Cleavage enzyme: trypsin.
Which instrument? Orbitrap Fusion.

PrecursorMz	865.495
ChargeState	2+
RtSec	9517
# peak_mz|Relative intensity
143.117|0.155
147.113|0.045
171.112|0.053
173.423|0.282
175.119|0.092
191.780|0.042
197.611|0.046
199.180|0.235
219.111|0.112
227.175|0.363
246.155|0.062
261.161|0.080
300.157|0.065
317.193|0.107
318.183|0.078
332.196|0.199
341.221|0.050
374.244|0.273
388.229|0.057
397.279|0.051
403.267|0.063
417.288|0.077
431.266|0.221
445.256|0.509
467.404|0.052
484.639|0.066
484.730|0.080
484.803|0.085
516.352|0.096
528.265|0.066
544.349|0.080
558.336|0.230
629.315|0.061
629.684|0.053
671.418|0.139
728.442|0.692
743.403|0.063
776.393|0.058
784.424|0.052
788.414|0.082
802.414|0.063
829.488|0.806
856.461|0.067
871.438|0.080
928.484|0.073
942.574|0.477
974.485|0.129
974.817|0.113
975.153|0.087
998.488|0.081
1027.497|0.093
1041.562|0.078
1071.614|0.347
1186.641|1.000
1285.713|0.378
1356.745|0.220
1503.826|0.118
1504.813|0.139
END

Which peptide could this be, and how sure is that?
1) ILFAVDELTGLIGAAAR 99%

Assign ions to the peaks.
143.117: internal AV-CO
171.112: internal AV
175.119: y1
199.180: a2
219.111: internal FA
227.175: b2
246.155: y2
261.161: internal LF
317.193: y3
318.183: internal FAV
332.196: internal LFA
341.221: internal GLIG
374.244: b3
388.229: y4
431.266: internal LFAV
445.256: y5
516.352: a5
544.349: b5
558.336: y6
671.418: y7
728.442: y8
743.403: y15-H2O^2
788.414: b7
829.488: y9
942.574: y10
1041.562: b10-H2O
1071.614: y11
1186.641: y12
1285.713: y13
1356.745: y14
1503.826: y15

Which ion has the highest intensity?
m/z 1186.641: y12, the last 12 residues (DELTGLIGAAAR), charge 1+.

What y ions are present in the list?
y1, y2, y3, y4, y5, y6, y7, y8, y9, y10, y11, y12, y13, y14 and y15.

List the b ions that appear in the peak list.
b2, b3, b5 and b7.

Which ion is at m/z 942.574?
The ion observed at m/z 942.574 is y10. It represents the last 10 residues (LTGLIGAAAR), charge 1+.